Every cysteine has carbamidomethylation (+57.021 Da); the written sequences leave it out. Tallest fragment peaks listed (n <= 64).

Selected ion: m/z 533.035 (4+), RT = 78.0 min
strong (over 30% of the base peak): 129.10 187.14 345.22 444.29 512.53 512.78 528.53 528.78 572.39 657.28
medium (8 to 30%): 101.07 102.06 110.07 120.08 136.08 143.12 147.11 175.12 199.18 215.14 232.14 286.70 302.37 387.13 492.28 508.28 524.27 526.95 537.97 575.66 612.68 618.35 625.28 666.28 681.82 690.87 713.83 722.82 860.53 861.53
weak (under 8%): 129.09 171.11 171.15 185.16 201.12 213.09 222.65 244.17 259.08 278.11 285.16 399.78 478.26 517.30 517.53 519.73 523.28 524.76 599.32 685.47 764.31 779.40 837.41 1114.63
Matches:
* EM[Oxidation]QLHREDFEIIKVIGR (almost certain)
Modifications: oxidation on M2
Chemical formula: C93H153N27O28S
From protein: Serine/threonine-protein kinase MRCK beta (CDC42BPB, Q9Y5S2)
Residues: 68-84
What each peak is:
101.07: immonium Q
102.06: a1
110.07: immonium H
120.08: immonium F
143.12: internal IG-28
171.11: internal IG
175.12: y1
213.09: b2-64
222.65: y4(2+)
232.14: y2
259.08: b2-18
286.70: y5(2+)
345.22: y3
387.13: b3-18
399.78: y7(2+)
444.29: y4
492.28: y12(3+)
528.53: prec-18(4+)
528.78: prec-17(4+)
537.97: y13(3+)
572.39: y5
575.66: y14(3+)
618.35: y15(3+)
657.28: b10-18(2+)
666.28: b10(2+)
685.47: y6
713.83: b11-18(2+)
722.82: b11(2+)

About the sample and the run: Species of origin: Homo sapiens. Sample details: material: cultured breast cancer cells. Enzymatic digestion was performed using trypsin. The technique used to fragment the peptides was HCD.